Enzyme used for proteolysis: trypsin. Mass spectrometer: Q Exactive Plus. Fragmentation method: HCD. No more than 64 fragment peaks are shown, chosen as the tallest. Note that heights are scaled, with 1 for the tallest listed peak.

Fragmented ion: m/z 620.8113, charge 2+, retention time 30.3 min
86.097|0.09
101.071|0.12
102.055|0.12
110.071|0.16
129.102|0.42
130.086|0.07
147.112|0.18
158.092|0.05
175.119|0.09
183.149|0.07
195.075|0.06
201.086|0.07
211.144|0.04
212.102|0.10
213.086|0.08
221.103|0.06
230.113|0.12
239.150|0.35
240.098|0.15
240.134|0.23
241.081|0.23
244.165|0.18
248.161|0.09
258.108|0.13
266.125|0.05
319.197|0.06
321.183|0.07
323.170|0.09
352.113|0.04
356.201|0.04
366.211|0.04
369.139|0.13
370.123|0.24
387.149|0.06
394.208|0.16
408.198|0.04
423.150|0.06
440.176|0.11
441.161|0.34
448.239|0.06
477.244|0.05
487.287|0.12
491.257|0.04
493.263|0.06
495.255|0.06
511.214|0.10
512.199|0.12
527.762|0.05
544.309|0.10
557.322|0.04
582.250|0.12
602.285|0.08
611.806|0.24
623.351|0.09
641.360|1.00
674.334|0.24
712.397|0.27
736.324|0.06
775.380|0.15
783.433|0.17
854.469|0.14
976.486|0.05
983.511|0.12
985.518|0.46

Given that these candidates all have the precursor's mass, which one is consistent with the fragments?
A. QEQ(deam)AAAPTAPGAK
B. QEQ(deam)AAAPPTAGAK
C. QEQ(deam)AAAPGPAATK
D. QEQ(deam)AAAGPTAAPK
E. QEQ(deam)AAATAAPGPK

Candidate C, QEQ(deam)AAAPGPAATK.

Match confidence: very high, 99%
Identified fragments:
m/z 147.112: y_1
m/z 248.161: y_2
m/z 319.197: y_3
m/z 487.287: y_5
m/z 544.309: y_6
m/z 641.360: y_7
m/z 321.183: y_7++
m/z 712.397: y_8
m/z 783.433: y_9
m/z 854.469: y_10
m/z 983.511: y_11
m/z 258.108: b_2
m/z 387.149: b_3
m/z 129.102: y_1-H2O
m/z 130.086: y_1-NH3
m/z 623.351: y_7-H2O
m/z 240.098: b_2-H2O
m/z 241.081: b_2-NH3
m/z 369.139: b_3-H2O
m/z 370.123: b_3-NH3
m/z 440.176: b_4-H2O
m/z 441.161: b_4-NH3
m/z 511.214: b_5-H2O
m/z 512.199: b_5-NH3
m/z 582.250: b_6-H2O
m/z 736.324: b_8-H2O
m/z 101.071: a_1
m/z 230.113: a_2
m/z 611.806: p-H2O++
m/z 201.086: int. Q(deam)A
m/z 240.134: int. AAP
m/z 323.170: int. APGP
m/z 394.208: int. PGPAA
m/z 495.255: int. PGPAAT
m/z 102.055: Imm-E